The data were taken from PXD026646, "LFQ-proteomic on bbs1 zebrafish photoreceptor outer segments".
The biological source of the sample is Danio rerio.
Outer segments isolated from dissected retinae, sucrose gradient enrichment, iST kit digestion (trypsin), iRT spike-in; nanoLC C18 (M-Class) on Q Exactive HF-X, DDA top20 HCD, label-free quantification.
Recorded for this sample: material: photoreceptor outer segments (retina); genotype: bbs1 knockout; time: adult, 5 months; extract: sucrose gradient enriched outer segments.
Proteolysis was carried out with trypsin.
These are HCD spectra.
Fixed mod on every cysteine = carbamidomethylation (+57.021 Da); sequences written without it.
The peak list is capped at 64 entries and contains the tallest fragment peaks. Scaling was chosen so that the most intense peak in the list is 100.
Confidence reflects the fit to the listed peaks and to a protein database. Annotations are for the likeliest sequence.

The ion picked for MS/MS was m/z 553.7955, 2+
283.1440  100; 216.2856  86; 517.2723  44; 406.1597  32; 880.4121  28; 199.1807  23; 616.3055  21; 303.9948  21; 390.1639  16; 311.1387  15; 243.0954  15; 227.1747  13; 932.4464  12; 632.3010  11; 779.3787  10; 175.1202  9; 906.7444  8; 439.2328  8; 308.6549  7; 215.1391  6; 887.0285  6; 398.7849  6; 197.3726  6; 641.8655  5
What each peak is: y1 = 175.1202; y5 = 517.2723; y6 = 632.3010; y7 = 779.3787; y8 = 880.4121; b2 = 227.1747; a2 = 199.1807
Proposed peptide: LLTFDPTSGR
Confidence: confident
Modifications: none | Monoisotopic mass: 1105.5768 Da | Mass error: -0.3 ppm | Share of listed intensity explained: 27% | Cleavages seen: 5 of 9 | Protein: Uncharacterized protein LOC570908 (zgc:194209, B3DIS2) | Precursor neutral mass: 1105.576 Da | Stretches of unproven order: P6-G9